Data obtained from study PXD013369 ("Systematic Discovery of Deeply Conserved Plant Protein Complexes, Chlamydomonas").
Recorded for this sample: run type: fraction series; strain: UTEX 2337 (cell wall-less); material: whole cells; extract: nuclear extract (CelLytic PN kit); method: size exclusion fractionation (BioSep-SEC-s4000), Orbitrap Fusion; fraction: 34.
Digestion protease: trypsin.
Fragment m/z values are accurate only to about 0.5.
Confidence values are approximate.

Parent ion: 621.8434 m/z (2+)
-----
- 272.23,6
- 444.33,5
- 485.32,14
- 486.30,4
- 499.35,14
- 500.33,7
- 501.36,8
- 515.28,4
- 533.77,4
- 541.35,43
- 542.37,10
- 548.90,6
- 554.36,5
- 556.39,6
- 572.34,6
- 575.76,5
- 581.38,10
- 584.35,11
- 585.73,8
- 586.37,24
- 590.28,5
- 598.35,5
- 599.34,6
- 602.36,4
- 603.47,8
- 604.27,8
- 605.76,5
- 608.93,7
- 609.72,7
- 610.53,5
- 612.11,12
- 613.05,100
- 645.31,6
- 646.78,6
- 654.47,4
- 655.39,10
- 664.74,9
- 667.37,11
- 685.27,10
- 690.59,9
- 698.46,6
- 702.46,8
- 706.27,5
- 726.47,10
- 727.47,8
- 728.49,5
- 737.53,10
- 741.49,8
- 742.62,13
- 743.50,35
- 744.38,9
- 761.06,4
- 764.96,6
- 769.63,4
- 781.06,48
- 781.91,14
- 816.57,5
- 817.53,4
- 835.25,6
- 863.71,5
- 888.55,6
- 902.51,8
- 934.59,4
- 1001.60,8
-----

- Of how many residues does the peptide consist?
  The peptide has 11 residues.

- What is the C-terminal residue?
  The residue is arginine (R).

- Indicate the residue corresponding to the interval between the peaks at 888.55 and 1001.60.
  Here the gap is 113.05, a match for leucine or isoleucine (L/I) with its residue mass of 113.08.

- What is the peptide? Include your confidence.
  QILM[+15.9949]SLPTAPR (99%)

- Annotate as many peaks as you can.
  * 613.05 = parent-H2O 2+
* 541.35 = y5
* 485.32 = b4-NH3
* 542.37 = y5 M+1
* 685.27 = b6-NH3
* 741.49 = y7
* 501.36 = y9 2+
* 1001.60 = y9
* 702.46 = b6
* 272.23 = y2
* 888.55 = y8
* 572.34 = b5-NH3
* 444.33 = y4
* 486.30 = b4-NH3 M+1
* 654.47 = y6

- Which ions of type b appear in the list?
  b6.